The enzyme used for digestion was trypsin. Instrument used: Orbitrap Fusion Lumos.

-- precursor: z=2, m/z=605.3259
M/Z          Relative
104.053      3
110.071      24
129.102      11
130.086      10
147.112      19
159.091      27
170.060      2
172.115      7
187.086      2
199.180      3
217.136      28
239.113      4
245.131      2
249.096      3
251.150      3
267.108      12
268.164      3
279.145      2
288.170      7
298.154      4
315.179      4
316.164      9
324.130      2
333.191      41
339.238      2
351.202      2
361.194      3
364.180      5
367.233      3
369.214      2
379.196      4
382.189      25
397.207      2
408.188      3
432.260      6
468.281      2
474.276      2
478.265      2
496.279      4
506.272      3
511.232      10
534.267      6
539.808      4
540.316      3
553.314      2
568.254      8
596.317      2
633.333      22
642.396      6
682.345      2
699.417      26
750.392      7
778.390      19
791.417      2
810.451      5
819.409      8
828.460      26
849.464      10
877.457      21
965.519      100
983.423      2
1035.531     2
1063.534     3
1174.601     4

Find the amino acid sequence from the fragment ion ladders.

Given a precursor m/z of 605.3259 and a charge of 2+, the neutral mass equals 1208.637 Da.

Beginning at water plus a proton (19.018), read the y ions from the C-terminus:
y1 147.112: +128.094 = K
y2 333.191: +186.079 = W
y3 432.260: +99.069 = V
y5 642.396: +210.136 = perhaps L/I + P (order unknown)
y6 699.417: +57.021 = G
y7 828.460: +129.043 = E
y8 965.519: +137.059 = H
Step from the final y ion to the whole peptide (MH+): 244.13 = perhaps F + P, or L/I + M (order unknown)

b series, N-terminal residue first, counted from a proton (1.007):
b2 245.131: +244.124 = perhaps F + P, or L/I + M (order unknown)
b3 382.189: +137.058 = H
b4 511.232: +129.043 = E
b5 568.254: +57.022 = G
b7 778.390: +210.136 = perhaps L/I + P (order unknown)
b8 877.457: +99.067 = V
b9 1063.534: +186.077 = W
Between the last b ion and the whole peptide (MH+ - H2O): 128.10 = K

These steps get as far as {244.124}HEG{210.136}VWK, leaving the gaps open.

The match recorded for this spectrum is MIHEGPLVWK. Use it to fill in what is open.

MI accounts for the 244.124 gap (calc. 244.125).
PL accounts for the 210.136 gap (calc. 210.137).
The whole peptide comes to 1208.638 Da, against 1208.637 measured.

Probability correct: 0.99
Peak identities: {"104.053": "imm M", "110.071": "imm H", "129.102": "y(1)-18", "130.086": "y(1)-17", "147.112": "y(1)", "159.091": "imm W", "217.136": "a(2)", "239.113": "internal-HE-28", "245.131": "b(2)", "249.096": "internal-HE-18", "251.150": "internal-IH", "267.108": "internal-HE", "268.164": "internal-GPL", "315.179": "y(2)-18", "316.164": "y(2)-17", "324.130": "internal-HEG", "333.191": "y(2)", "364.180": "b(3)-18", "367.233": "internal-GPLV", "382.189": "b(3)", "397.207": "internal-EGPL", "432.260": "y(3)", "511.232": "b(4)", "539.808": "y(9)(2+)", "568.254": "b(5)", "596.317": "parent-18(2+)", "642.396": "y(5)", "699.417": "y(6)", "750.392": "a(7)", "778.390": "b(7)", "810.451": "y(7)-18", "828.460": "y(7)", "849.464": "a(8)", "877.457": "b(8)", "965.519": "y(8)", "1063.534": "b(9)"}